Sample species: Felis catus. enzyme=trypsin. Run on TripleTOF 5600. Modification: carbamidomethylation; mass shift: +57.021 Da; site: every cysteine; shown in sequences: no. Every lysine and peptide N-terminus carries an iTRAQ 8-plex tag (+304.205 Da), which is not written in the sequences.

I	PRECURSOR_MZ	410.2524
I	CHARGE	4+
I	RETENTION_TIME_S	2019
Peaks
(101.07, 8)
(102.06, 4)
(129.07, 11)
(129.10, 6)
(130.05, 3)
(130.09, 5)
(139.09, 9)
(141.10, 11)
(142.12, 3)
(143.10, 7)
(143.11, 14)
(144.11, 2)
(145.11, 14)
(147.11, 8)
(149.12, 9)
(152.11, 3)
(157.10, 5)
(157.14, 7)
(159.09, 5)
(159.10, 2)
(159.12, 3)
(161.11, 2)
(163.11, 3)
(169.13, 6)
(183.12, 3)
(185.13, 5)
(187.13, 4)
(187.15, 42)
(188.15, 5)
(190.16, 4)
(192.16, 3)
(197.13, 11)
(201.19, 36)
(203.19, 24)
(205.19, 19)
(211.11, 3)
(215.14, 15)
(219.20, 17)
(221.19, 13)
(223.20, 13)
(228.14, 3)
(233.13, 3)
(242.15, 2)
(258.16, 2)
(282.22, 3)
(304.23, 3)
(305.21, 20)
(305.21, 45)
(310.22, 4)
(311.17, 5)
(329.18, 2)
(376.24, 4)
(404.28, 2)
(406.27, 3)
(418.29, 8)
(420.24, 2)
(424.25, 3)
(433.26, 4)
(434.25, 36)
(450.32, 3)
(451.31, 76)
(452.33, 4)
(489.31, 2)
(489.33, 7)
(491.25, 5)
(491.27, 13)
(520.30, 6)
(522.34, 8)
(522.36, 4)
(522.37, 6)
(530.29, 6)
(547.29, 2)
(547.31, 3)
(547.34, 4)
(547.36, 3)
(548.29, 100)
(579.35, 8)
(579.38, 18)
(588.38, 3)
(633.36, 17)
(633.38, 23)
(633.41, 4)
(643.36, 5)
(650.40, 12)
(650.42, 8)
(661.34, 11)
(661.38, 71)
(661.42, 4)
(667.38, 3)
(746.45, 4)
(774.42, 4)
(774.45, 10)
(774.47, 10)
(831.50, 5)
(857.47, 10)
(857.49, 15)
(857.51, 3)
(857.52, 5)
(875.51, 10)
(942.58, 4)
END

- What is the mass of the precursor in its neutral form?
  1636.980 Da; that is (m/z − 1.00728) times 4.

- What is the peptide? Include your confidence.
  EGGLLTLAGAK
Probability correct: 0.99
Competing matches: none close

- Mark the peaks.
  305.21 -> intact tag; 406.27 -> a1; 424.25 -> y6-17^2; 434.25 -> b1; 451.31 -> y1; 489.31 -> y7^2; 491.27 -> b2; 520.30 -> a3; 522.36 -> y2; 530.29 -> b3-18; 548.29 -> b3; 579.38 -> y3; 633.38 -> y4-17; 643.36 -> b4-18; 650.42 -> y4; 661.38 -> b4; 774.47 -> b5; 857.51 -> b6-18; 875.51 -> b6

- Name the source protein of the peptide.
  Dihydropteridine reductase (QDPR, A0ABI7Z0V0), residues 126 to 136.

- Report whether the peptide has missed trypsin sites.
  None present.

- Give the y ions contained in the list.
  y1, y2, y3, y4 and y7.